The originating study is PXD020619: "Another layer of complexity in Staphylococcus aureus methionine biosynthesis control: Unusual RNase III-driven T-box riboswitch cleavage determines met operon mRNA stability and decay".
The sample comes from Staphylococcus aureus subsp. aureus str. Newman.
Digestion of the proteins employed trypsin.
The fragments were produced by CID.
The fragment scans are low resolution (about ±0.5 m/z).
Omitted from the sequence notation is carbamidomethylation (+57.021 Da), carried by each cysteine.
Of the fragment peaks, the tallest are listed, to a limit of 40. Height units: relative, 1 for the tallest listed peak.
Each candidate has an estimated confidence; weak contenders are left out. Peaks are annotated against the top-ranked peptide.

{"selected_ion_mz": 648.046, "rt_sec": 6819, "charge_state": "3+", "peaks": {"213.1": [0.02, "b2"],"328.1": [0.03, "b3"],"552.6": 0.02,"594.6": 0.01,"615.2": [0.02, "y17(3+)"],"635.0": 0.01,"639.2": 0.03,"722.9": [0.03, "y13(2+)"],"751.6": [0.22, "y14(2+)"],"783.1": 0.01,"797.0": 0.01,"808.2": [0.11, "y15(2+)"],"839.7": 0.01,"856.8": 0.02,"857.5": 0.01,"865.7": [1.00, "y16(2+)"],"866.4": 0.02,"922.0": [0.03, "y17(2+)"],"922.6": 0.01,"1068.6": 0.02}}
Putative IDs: {"VIDLGNNITIK(+8.01)DVEAAIK(+8.01)": "fairly high"}
Modified residues: a heavy SILAC label on K11 and a heavy SILAC label on K18
Explained intensity: 89%
Bond coverage: 5 of 17
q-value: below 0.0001
Precursor neutral mass: 1941.116 Da
Order not fixed by the main ion series: N6-K18